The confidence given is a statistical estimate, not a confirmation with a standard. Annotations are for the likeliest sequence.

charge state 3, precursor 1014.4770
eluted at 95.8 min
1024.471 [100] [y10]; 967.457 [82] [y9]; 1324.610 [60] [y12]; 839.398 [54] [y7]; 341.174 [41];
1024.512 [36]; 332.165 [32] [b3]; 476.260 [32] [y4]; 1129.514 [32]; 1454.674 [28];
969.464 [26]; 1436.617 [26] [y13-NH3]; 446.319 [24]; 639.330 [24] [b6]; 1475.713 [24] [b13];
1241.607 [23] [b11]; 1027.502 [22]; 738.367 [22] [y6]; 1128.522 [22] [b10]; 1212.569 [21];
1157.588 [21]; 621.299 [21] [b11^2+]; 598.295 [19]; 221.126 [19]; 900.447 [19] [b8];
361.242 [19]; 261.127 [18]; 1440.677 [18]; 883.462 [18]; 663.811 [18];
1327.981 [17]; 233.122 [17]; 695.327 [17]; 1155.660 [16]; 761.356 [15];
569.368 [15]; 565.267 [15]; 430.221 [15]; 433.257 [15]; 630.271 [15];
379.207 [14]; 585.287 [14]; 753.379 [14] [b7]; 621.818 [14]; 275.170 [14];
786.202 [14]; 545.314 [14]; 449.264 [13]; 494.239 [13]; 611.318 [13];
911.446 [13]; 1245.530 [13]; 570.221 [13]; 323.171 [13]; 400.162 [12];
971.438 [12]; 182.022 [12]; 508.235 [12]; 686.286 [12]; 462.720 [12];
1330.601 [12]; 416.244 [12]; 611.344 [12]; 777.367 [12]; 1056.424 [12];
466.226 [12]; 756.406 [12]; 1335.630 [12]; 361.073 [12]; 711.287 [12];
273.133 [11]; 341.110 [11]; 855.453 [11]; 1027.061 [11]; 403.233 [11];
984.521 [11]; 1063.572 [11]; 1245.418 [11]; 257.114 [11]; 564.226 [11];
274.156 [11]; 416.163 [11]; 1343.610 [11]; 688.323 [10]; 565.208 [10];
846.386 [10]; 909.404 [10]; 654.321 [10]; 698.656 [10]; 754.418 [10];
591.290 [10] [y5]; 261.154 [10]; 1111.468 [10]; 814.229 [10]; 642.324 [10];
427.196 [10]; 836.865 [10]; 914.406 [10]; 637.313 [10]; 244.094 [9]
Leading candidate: APYVAHNFNNLFSIENWGGATFDVAMR
ID confidence: very high, 99%
Other possibilities: nothing close
Modifications: none | Chemical formula: C139H197N37O39S | Precursor mass error: -6.5 ppm | Explained intensity: 32% | Backbone bonds with an ion: 14 of 26 | From protein: Pyruvate carboxylase, mitochondrial (Pc, P52873) | Location: 591-617 | Specificity: one end was not made by the enzyme | Order taken from the database: A1-Y3, V4-H6, F12-S13, I14-E15, N16-W17, G19-A20, V24-R27

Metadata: Source organism: Rattus norvegicus. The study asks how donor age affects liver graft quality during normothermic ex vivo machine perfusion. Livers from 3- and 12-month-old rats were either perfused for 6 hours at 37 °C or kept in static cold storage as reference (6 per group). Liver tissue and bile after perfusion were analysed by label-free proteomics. Conditions of this sample: strain: Sprague-Dawley; material: liver tissue. Proteolytic enzyme: trypsin. Spectrometer: impact II.